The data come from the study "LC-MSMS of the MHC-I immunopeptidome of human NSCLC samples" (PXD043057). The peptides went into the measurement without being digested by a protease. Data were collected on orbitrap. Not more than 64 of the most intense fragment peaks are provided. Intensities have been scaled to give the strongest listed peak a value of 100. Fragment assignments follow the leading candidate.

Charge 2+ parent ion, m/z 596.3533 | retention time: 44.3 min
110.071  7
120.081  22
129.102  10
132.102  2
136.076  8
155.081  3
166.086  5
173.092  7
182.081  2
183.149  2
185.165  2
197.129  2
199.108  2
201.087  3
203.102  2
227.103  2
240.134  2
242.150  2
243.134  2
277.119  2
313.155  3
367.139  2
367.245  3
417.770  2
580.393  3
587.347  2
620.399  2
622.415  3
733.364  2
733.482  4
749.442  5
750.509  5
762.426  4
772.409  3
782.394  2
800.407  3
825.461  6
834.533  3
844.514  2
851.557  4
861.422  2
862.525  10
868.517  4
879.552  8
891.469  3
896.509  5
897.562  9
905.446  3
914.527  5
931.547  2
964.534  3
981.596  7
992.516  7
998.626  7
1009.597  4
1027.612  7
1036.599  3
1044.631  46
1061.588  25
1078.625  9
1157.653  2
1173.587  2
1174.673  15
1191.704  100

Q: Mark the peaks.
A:
y1 +F	166.09
y2 +F	313.16
y6	825.46
y8 +PR	1078.63
b3 +LPR	367.25
b5 +VR	622.42
b6 +K	750.51
b7 +E	879.55
y7-NH3	964.53
y8-NH3	1061.59
b6-NH3	733.48
b7-NH3	862.53
b8-NH3	1009.60
a2	183.15
a7	851.56
parent-H2O++	587.35
parent	1191.70
imm F	120.08

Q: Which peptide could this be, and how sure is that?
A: LPRVRKEFF
Certainty: 99%

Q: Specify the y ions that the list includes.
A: y1, y2, y6 and y8.

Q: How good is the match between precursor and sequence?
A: Calc. m/z 596.3535, error -0.3 ppm.